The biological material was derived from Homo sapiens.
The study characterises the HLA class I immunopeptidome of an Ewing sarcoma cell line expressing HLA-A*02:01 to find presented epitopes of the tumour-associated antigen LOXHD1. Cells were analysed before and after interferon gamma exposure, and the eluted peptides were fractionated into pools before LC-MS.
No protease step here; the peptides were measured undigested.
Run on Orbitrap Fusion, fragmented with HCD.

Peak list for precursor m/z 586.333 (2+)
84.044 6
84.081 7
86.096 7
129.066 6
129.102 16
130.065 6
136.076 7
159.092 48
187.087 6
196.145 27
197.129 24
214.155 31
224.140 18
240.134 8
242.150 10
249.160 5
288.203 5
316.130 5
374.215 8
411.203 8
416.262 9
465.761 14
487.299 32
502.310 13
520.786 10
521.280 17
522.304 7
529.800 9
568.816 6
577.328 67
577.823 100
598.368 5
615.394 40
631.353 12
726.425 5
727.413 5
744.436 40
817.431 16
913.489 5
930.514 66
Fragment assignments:
288.203  y2 +RL
416.262  y3 +Q
487.299  y4 +A
615.394  y5 +K
744.436  y6 +E
930.514  y7 +W
465.761  y7²⁺
522.304  y8²⁺ +L
242.150  b2 +QL
520.786  b8²⁺
598.368  y5-NH3
726.425  y6-H2O
727.413  y6-NH3
913.489  y7-NH3
224.140  b2-H2O
411.203  b3-NH3
214.155  a2
577.328  parent-H2O²⁺
577.823  parent-NH3²⁺
316.130  WE internal
84.044  Imm-E-H2O
84.081  Imm-K-NH3
86.096  Imm-L/I
159.092  Imm-W
Plausible peptides:
* QLWEKAQRL, 99%
Mods: none | Source protein: Alpha-2-macroglobulin receptor-associated protein (LRPAP1, P30533) | Residues: 61-69 | Organism: Homo sapiens | Residues the ladder does not order: none